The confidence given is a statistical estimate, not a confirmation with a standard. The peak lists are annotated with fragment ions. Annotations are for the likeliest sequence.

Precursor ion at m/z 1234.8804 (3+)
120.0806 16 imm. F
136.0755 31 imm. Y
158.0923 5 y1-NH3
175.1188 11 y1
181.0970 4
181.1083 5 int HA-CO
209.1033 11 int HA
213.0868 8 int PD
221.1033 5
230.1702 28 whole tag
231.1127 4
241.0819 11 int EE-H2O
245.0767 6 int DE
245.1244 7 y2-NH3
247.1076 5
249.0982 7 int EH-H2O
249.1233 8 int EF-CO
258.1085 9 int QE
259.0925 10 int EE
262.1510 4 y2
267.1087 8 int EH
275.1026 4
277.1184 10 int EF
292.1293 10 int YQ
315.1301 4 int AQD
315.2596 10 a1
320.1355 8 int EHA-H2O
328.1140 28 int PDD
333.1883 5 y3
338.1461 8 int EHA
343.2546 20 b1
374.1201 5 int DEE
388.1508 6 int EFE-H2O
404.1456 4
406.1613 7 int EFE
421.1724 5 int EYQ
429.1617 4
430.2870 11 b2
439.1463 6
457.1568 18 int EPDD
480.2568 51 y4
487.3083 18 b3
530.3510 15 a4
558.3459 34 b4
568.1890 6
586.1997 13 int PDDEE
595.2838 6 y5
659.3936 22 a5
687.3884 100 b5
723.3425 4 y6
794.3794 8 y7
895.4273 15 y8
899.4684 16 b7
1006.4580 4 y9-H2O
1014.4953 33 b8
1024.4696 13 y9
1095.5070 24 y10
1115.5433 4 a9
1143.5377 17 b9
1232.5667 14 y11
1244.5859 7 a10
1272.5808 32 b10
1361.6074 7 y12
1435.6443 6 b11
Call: (+229.16)-LSGAEPDDEEYQEFEEMLEHAETAQDFASR
Estimated confidence: high, 99%
Alternative assignments: none in contention
Precursor mass error: +1.1 ppm
Backbone bonds with an ion: 22 of 29
Measured neutral mass: 3701.619 Da

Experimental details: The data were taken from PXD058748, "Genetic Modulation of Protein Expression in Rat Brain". Organism(s): Rattus norvegicus. The sample: material: whole brain. Proteolysis was carried out with trypsin. Fragmentation by HCD; spectra measured on Orbitrap Fusion.